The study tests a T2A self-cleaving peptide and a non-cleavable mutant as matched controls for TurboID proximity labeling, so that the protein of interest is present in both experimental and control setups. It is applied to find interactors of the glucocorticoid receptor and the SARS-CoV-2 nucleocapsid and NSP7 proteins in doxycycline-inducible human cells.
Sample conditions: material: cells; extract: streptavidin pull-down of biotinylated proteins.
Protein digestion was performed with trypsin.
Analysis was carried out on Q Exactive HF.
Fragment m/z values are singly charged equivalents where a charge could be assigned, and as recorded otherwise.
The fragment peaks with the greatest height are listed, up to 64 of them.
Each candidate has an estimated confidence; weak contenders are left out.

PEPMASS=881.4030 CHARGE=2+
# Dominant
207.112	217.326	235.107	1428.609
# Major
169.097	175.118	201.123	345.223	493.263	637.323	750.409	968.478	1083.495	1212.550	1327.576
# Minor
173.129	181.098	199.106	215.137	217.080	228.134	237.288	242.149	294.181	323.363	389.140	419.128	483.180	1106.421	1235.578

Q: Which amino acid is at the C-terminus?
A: R, that is, arginine.

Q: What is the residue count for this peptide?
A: Residue count: 15.

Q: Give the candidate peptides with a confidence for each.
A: AYVTDEDSMIYEGIR
Confidence in the match: 99%

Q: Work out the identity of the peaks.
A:
internal VT-CO 173.129
y1+ 175.118
internal VT 201.123
a2+ 207.112
internal TD 217.080
b2+ 235.107
y3+ 345.223
y5+ 637.323
y6+ 750.409
y8+ 968.478
y9+ 1083.495
y10+ 1212.550
y11+ 1327.576
y12+ 1428.609

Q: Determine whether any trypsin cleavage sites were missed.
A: There are none.

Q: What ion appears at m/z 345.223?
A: m/z 345.223: y3+, the last 3 residues (GIR), charge 1+.